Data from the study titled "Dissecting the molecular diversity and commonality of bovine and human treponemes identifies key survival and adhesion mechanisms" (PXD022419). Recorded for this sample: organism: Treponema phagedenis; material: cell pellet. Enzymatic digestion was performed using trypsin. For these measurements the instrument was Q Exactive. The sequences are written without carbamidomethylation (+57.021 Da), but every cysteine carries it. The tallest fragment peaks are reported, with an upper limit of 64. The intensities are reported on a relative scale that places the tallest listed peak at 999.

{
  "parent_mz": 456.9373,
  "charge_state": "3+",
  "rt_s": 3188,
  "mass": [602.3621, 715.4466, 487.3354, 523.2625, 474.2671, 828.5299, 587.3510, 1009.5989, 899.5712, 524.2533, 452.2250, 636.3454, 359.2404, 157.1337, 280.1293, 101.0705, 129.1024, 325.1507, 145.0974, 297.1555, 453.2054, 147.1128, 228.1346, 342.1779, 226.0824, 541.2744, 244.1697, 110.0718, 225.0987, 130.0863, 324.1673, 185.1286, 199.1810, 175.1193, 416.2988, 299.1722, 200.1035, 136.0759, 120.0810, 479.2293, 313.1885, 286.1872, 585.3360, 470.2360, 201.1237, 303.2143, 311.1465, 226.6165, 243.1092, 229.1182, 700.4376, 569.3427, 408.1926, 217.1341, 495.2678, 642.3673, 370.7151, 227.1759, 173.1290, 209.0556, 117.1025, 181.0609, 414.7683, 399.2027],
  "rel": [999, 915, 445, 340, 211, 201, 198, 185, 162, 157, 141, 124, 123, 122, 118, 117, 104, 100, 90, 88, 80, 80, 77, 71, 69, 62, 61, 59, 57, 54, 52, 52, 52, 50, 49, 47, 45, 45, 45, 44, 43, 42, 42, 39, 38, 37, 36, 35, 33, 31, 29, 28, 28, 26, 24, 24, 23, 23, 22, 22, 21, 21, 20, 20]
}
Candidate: QNVQAIIDALRK
ID confidence: 99%
Modifications: none; Molecular formula: C59H105N19O18; Calculated mass: 1367.7885 Da; Mass error: +1.1 ppm; Share of listed intensity explained: 74%; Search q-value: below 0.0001; Source protein: Flagellar biosynthesis protein FlhA (flhA, A0A0B7H2X5); Observed mass: 1367.790 Da; Order not shown by the fragments: Q1-N2
Matched peaks: [(101.07, "a1"), (129.10, "y1-18"), (130.09, "y1-17"), (147.11, "y1"), (157.13, "internal AI-28"), (185.13, "internal AI"), (199.18, "internal II-28"), (200.10, "internal QA"), (201.12, "internal ID-28"), (225.10, "b2-18"), (226.08, "b2-17"), (227.18, "internal II"), (228.13, "internal VQ"), (229.12, "internal ID"), (243.11, "b2"), (244.17, "y4^2+"), (286.19, "y2-17"), (299.17, "internal VQA"), (303.21, "y2"), (313.19, "internal QAI"), (324.17, "b3-18"), (325.15, "b3-17"), (342.18, "b3"), (414.77, "y7^2+"), (416.30, "y3"), (452.23, "b4-18"), (453.21, "b4-17"), (470.24, "b4"), (487.34, "y4"), (523.26, "b5-18"), (541.27, "b5"), (585.34, "y5-17"), (602.36, "y5"), (636.35, "b6-18"), (715.45, "y6"), (828.53, "y7"), (899.57, "y8")]